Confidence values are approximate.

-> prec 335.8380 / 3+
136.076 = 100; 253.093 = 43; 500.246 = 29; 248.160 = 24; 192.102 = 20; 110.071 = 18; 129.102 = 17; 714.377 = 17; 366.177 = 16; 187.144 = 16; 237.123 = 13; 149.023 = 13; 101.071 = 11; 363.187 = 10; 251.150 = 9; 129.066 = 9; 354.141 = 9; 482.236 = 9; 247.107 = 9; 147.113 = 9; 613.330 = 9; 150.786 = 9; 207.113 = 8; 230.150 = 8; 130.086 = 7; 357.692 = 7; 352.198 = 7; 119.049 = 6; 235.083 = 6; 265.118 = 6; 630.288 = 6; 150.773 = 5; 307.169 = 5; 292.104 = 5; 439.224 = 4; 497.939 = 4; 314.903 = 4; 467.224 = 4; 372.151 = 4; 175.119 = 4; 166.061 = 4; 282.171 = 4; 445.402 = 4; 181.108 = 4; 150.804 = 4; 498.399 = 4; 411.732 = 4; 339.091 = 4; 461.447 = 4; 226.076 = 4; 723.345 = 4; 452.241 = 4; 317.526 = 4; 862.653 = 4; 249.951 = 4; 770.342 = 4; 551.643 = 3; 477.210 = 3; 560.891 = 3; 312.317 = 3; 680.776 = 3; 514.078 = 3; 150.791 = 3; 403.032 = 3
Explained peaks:
- 101.071: a2
- 110.071: imm(H)
- 129.066: b2
- 129.102: y1-18
- 130.086: y1-17
- 136.076: imm(Y)
- 147.113: y1
- 230.150: y2-18
- 237.123: int YT-28
- 247.107: int YT-18
- 248.160: y2
- 251.150: int IH
- 253.093: int HD
- 265.118: int YT
- 307.169: y5^2+
- 352.198: int TIH
- 354.141: int HDT
- 357.692: y6^2+
- 363.187: y3
- 366.177: int IHD
- 439.224: y7^2+
- 467.224: int TIHD
- 482.236: y4-18
- 500.246: y4
- 613.330: y5
- 714.377: y6
Leading candidate: GAYTIHDTK (confident)
Modified residues: none; Molecular formula: C44H68N12O15; Calculated mass: 1004.4927 Da; Matched intensity: 68%; Cleavages seen: 7 of 8; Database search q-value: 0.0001; Protein match: transketolase (CHLRE_02g080200v5, A8IAN1); Residues whose order the peaks leave open: G1-A2

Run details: This sample is of Chlamydomonas reinhardtii origin. Soluble secretome of mating Chlamydomonas reinhardtii gametes (plus and minus mixed) was analysed to find proteases and cleaved extracellular matrix proteins such as pherophorins. Proteins were fractionated by SDS-PAGE gel slices and identified by LC-MS/MS. Runs are replicate secretome preparations without a comparison between conditions. Protein cleavage by trypsin. Acquisition instrument: Orbitrap Fusion.